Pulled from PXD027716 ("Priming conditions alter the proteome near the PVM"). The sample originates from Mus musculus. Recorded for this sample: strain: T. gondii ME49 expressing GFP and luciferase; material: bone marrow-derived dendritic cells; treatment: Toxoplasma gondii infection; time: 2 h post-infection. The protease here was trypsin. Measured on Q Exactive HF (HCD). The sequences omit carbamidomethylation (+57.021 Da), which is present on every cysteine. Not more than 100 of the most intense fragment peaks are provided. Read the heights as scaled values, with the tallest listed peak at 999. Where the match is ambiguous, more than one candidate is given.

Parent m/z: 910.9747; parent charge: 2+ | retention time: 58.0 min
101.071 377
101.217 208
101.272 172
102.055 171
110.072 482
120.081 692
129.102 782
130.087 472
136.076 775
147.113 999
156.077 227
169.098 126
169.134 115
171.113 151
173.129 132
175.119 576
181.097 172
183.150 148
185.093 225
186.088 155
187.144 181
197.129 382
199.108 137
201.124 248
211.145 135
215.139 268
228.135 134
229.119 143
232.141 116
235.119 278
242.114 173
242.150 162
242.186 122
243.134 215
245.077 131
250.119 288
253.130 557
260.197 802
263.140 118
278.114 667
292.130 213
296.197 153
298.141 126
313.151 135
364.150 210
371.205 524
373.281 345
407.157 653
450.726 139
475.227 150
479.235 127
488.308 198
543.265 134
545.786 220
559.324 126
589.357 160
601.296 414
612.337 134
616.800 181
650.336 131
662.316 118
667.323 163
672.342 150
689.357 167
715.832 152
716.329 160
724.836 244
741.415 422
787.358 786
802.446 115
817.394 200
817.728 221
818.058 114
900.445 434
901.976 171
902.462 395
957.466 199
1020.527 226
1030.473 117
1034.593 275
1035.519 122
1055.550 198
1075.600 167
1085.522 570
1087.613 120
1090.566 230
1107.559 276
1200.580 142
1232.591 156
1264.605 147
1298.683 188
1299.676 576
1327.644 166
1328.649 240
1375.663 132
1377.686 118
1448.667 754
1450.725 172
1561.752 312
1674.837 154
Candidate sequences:
1. RVDTEADLGQFTDIIK (secure)
Modifications: none; Chemical formula: C79H129N21O28; Calculated mass: 1819.9316 Da; Error: +1.8 ppm; Share of listed intensity explained: 44%; Bonds covered: 11 of 15; Protein: Monocyte differentiation antigen CD14 (Cd14, P10810); Position in protein: 68-83; Species: Mus musculus
Peaks accounted for:
  147.11 y1
  260.20 y2
  787.36 b7
  129.10 y1-H2O
  1448.67 b13
  120.08 Imm-F
  1085.52 b10
  371.21 b3
  130.09 y1-NH3
  900.45 b8
  601.30 b5
  902.46 parent-NH3^2+
  101.07 Imm-Q
  373.28 y3
  1561.75 b14
  1034.59 y9
  724.84 b13^2+
  364.15 internal FTD
  957.47 b9
  488.31 y4
  616.80 b11^2+
  102.06 Imm-E
  901.98 parent-H2O^2+
  667.32 b12^2+
  716.33 b13-NH3^2+
  589.36 y5
  1232.59 b11
  1674.84 b15
  715.83 b13-H2O^2+
  450.73 b8^2+
  543.27 b10^2+
  479.24 b9^2+
  242.19 y2-H2O